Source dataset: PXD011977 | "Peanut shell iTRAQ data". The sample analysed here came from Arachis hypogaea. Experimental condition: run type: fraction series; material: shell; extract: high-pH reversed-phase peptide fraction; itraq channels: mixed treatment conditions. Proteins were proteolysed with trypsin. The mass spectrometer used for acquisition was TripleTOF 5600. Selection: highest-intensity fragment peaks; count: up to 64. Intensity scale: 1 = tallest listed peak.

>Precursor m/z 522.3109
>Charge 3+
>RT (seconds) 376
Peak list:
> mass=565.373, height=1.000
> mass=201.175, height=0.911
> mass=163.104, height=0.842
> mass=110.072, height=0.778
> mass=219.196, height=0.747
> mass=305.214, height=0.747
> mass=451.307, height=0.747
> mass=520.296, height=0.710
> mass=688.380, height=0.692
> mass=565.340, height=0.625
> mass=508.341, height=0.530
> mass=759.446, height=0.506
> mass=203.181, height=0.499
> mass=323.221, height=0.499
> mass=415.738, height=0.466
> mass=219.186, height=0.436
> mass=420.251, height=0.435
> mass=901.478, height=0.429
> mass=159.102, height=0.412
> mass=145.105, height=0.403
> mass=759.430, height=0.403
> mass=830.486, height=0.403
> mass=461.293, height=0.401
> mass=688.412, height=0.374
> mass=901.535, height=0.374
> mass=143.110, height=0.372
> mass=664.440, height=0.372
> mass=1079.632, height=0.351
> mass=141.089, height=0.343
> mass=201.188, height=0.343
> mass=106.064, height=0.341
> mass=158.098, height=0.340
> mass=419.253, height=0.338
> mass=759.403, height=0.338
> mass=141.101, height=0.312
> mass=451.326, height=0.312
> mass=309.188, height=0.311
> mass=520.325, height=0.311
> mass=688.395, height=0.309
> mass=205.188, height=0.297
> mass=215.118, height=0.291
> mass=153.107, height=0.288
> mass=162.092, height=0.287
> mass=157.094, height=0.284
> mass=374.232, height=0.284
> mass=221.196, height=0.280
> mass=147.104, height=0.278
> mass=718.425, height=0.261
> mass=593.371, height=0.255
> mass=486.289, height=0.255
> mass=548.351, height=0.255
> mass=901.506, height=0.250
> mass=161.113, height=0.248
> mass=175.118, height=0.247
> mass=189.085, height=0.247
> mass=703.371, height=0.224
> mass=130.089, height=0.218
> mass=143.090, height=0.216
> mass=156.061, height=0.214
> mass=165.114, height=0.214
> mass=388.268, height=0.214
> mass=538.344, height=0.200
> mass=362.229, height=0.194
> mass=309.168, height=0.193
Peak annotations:
ion	m/z
y1	451.326
y2	508.341
y4	664.440
b3	520.296
b5	688.395
b6	759.430
b8	901.506
cleaved tag	305.214
Putative peptide: (itraq8)-TGGPAAAAVGGK(itraq8)
Match probability: 90%
Alternative assignments: nothing close
Monoisotopic mass: 1563.9194 Da
Mass error: -5.5 ppm
Explained intensity: 14%
Bond coverage: 6 of 11
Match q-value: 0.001